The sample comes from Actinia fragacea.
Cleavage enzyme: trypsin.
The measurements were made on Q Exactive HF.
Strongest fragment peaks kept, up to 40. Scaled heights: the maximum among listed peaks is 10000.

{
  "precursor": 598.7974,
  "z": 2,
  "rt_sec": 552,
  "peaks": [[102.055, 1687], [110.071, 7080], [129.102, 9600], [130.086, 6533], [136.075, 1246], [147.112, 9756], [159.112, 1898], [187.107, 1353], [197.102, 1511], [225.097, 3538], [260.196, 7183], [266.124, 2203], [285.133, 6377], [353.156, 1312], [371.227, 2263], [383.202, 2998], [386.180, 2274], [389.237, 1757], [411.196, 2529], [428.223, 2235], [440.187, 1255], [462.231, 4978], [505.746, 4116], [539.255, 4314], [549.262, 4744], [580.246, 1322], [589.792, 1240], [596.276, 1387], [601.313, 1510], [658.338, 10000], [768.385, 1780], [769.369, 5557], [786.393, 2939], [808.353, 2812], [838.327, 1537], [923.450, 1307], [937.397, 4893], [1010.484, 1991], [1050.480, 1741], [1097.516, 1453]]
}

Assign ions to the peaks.
102.055 Imm-E, 110.071 Imm-H, 129.102 y1-H2O, 130.086 y1-NH3, 147.112 y1, 159.112 a2, 187.107 b2, 197.102 internal SH-CO, 225.097 internal SH, 260.196 y2, 266.124 internal HQ, 353.156 internal SHQ, 371.227 y3-H2O, 383.202 a4, 389.237 y3, 411.196 b4, 440.187 internal SSHQ, 462.231 y8²⁺, 505.746 y9²⁺, 539.255 b5, 549.262 y10²⁺, 589.792 prec-H2O²⁺, 596.276 b6, 601.313 y5, 658.338 y6, 768.385 y7-H2O, 769.369 y7-NH3, 786.393 y7, 808.353 b8, 923.450 y8, 937.397 b9, 1010.484 y9, 1050.480 b10, 1097.516 y10

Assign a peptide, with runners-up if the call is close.
VSSHQGPDELK (firm)

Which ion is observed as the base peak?
m/z 658.338: y6, the last 6 residues (GPDELK), charge 1+.

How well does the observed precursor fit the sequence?
A theoretical m/z of 598.7989 puts the error at -2.6 ppm.

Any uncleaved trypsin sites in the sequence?
No missed cleavages.

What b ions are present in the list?
b2, b4, b5, b6, b8, b9 and b10.